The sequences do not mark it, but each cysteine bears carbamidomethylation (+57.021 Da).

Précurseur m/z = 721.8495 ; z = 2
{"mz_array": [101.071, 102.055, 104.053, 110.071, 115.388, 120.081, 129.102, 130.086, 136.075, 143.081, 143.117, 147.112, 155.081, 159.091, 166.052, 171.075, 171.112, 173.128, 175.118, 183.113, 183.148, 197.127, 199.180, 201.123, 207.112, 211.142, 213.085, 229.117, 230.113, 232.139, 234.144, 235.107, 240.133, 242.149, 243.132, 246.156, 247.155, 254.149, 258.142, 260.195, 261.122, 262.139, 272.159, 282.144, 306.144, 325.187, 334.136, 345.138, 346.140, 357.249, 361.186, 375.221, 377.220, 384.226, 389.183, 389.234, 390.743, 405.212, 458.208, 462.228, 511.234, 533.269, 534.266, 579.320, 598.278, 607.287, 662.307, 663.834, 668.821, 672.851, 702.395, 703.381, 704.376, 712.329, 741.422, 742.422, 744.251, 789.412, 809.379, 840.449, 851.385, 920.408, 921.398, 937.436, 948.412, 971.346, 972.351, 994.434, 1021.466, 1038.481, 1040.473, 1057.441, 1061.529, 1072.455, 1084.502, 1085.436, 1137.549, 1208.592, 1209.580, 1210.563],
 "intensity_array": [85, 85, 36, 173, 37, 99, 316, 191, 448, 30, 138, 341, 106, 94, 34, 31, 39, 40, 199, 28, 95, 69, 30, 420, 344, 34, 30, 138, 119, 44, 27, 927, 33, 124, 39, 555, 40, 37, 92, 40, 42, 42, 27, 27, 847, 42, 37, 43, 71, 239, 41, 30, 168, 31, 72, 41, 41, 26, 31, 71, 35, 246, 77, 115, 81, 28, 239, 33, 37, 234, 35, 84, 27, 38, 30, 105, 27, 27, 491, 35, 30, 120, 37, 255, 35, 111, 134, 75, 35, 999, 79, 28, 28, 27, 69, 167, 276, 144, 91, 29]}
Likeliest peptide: YAAVTQFEATDAR [confident, 99%]
Modified residues: none
Chemical formula: C63H95N17O22
Monoisotopic mass: 1441.6838 Da
Precursor mass error: +0.5 ppm
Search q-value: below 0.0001
Protein: Puromycin-sensitive aminopeptidase (Npepps, Q11011)
Assigned peaks:
  175.118 y1
  246.156 y2
  361.186 y3
  462.228 y4
  533.269 y5
  662.307 y6
  809.379 y7
  937.436 y8
  1038.481 y9
  1137.549 y10
  1208.592 y11
  235.107 b2
  306.144 b3
  405.212 b4
  920.408 y8-NH3
  1021.466 y9-NH3
  511.234 y9-NH3²⁺
  207.112 a2
  143.081 int. AA
  143.117 int. AV-CO
  171.112 int. AV
  173.128 int. VT-CO
  183.113 int. VT-H2O
  201.123 int. VT
  230.113 int. TQ
  242.149 int. AAV
  254.149 int. AVT-H2O
  272.159 int. AVT
  101.071 imm Q
  102.055 imm E
  120.081 imm F
  136.075 imm Y

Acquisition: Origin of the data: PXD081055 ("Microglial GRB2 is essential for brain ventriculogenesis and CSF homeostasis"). Origin (species): Mus musculus. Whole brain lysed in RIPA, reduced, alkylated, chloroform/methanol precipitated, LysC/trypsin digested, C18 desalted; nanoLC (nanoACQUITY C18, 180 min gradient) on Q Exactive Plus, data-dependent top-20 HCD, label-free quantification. Recorded for this sample: material: whole brain; genotype: wild type (Grb2 fl/fl control). Proteolytic enzyme: trypsin. Measured on Q Exactive Plus (HCD).